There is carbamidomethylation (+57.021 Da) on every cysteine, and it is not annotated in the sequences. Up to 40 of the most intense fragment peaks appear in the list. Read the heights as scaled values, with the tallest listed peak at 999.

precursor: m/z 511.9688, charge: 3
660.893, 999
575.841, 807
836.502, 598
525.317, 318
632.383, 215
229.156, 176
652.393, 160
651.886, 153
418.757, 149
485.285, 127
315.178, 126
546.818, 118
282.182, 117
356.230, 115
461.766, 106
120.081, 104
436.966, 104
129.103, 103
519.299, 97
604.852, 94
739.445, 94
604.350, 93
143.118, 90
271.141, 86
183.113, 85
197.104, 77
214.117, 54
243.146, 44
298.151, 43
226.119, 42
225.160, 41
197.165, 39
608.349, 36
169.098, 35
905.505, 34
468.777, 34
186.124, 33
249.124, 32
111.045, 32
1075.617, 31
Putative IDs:
1) GGVGLTGRPPSGIRPL (probable)
PTMs: none
Matched intensity: 69%
From protein: Intraflagellar transport protein 74 homolog (IFT74, Q96LB3)
Residues: 16-31
Residues whose order the peaks leave open: G1-V3, G7-R8, P10-R14, P15-L16
Peaks accounted for:
m/z 229.156: y2
m/z 739.445: y7
m/z 836.502: y8
m/z 418.757: y8++
m/z 525.317: y10++
m/z 575.841: y11++
m/z 632.383: y12++
m/z 660.893: y13++
m/z 214.117: b3
m/z 271.141: b4
m/z 651.886: y13-H2O++
m/z 186.124: a3
m/z 243.146: a4
m/z 315.178: int. TGR
m/z 652.393: y13-H2O++ isotope

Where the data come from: The sample material stems from Homo sapiens. Fragmented using HCD.